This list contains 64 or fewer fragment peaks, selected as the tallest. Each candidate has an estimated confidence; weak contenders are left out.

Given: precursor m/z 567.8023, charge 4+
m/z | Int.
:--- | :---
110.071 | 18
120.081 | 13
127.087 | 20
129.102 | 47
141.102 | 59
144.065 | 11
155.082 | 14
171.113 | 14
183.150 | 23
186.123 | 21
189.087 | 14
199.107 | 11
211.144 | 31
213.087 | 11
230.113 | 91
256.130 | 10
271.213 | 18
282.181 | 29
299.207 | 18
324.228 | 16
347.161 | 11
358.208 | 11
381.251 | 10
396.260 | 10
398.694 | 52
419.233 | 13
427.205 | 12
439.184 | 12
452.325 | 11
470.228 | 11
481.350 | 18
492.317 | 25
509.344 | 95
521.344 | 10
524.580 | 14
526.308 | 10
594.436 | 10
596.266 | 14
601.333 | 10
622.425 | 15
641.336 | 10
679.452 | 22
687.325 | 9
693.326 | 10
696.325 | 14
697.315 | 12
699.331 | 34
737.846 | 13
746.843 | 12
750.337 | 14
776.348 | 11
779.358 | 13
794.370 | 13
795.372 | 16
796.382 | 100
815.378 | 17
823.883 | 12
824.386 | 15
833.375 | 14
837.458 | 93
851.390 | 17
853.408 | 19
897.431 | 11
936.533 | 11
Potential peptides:
1. K[Carbamidomethyl]IPLLGPTLEDHTPPEDKPN (65%)
2. [Carbamidomethyl]-KIPLLGPTLEDHTPPEDKPN (20%)
Source protein: Cytochrome b-c1 complex subunit 10, mitochondrial (QCR10, P37299)
Observed mass: 2267.180 Da
Marked peaks for the leading candidate: 230.113 is y2, 358.208 is y3, 699.331 is y6, 796.382 is y7, 398.694 is y7 2+, 897.431 is y8, 696.325 is y12 2+, 746.843 is y13 2+, 795.372 is y14 2+, 823.883 is y15 2+, 299.207 is b2, 396.260 is b3, 509.344 is b4, 622.425 is b5, 679.452 is b6, 213.087 is y2-NH3, 779.358 is y7-NH3, 687.325 is y12-H2O 2+, 737.846 is y13-H2O 2+, 815.378 is y15-NH3 2+, 282.181 is b2-NH3, 141.102 is b2-H2O 2+, 492.317 is b4-NH3, 271.213 is a2, 481.350 is a4, 594.436 is a5, 127.087 is int(GP-CO), 155.082 is int(GP), 171.113 is int(LG), 183.150 is int(IP-CO), 199.107 is int(PT), 211.144 is int(IP), 256.130 is int(GPT), 324.228 is int(IPL), 381.251 is int(PLLG), 439.184 is int(PPED), 470.228 is int(PEDK), 110.071 is Imm-H, 824.386 is y15 2+ M+1

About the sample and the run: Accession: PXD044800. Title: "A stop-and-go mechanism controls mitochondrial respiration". The sample is from Saccharomyces cerevisiae. Recorded for this sample: material: mitochondria. Digest: trypsin. Run on Orbitrap Exploris 480.